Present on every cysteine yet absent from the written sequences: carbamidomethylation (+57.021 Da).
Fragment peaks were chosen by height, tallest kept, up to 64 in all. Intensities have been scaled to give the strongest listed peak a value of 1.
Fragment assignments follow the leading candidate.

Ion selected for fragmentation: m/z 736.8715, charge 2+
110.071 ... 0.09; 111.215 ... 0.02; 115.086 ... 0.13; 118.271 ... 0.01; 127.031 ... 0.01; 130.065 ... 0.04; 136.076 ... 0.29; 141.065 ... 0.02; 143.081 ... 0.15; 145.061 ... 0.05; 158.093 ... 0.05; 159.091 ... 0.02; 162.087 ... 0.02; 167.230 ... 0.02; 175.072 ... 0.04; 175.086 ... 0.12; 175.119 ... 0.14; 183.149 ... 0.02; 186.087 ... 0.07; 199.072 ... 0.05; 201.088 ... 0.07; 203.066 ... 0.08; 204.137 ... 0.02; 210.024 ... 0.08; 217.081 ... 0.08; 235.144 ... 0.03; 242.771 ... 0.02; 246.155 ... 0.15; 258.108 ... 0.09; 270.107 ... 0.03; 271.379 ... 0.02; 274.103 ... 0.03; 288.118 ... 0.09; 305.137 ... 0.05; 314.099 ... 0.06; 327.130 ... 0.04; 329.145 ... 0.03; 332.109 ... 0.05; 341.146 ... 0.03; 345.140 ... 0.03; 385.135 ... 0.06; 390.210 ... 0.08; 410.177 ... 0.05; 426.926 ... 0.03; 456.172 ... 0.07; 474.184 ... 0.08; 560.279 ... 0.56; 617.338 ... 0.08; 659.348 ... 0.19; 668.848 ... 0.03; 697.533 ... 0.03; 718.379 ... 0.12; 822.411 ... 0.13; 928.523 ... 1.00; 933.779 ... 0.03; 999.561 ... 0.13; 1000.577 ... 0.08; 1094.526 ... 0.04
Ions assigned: 175.119 y1+ +R, 390.210 y3+ +NT, 617.338 y5+ +QV, 718.379 y6+ +T, 928.523 y8+ +PL, 999.561 y9+ +A, 143.081 b2+ +AA, 258.108 b3+ +D, 345.140 b4+ +S, 474.184 b5+ +E, 158.093 y1-NH3+, 327.130 b4-H2O+, 456.172 b5-H2O+, 115.086 a2+, 175.072 internal DS-CO, 199.072 internal SE-H2O, 201.088 internal EA, 203.066 internal DS, 217.081 internal SE, 270.107 internal SEA-H2O, 274.103 internal ADS, 288.118 internal SEA, 314.099 internal DSE-H2O, 332.109 internal DSE
Peptide: AADSEAPLTQVNTR 99%
Calculated monoisotopic mass: 1471.7267 Da
Error: +1.2 ppm
Matched intensity: 53%
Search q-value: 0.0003

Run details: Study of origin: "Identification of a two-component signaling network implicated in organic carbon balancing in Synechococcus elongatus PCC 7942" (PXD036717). Organism of origin: Synechococcus elongatus PCC 7942 = FACHB-805. Experimental condition: strain: PCC 7942; material: cells; genotype: sucrose export strain (CscB-SPS); extract: streptavidin-enriched biotinylated proteins; comparison: RpaA-APEX2 bait versus parent strain without fusion. The enzyme used for digestion was trypsin. Analysis was carried out on Q Exactive. The peak lists were processed by MaxQuant, which moves fragments of known charge to their 1+ m/z.